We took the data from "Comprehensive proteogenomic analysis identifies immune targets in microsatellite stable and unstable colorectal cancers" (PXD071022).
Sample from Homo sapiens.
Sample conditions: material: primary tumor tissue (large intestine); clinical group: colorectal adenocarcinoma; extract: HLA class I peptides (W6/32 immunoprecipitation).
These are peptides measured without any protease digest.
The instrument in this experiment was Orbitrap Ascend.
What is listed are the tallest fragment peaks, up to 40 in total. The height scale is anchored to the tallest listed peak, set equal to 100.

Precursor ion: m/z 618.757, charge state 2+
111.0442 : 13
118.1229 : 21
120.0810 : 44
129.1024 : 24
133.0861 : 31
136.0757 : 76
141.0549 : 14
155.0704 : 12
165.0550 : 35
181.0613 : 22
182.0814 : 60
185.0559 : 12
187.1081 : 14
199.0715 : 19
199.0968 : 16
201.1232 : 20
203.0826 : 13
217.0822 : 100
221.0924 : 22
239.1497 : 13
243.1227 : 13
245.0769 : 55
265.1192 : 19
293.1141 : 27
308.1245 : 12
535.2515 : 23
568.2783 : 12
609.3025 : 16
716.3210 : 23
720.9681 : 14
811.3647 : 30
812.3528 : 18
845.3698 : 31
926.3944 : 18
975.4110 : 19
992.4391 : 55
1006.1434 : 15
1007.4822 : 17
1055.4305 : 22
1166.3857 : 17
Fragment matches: 182.08 y1, 716.32 y5, 845.37 y6, 992.44 y7, 245.08 b2, 812.35 b6, 926.39 b7, 1055.43 b8, 293.11 y2-18, 975.41 y7-17, 217.08 a2, 535.25 internal EKYN, 568.28 internal FEKY, 120.08 imm F, 136.08 imm Y
Match: DEFEKYNEY (firm)
Modified residues: none
Intensity explained: 56%
Bond coverage: 6 of 8
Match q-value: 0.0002
From protein: Transcription elongation factor SPT6 (SUPT6H, Q7KZ85)
Taxon: Homo sapiens
Neutral mass: 1235.499 Da
Order not fixed by the main ion series: D1-E2, K5-Y6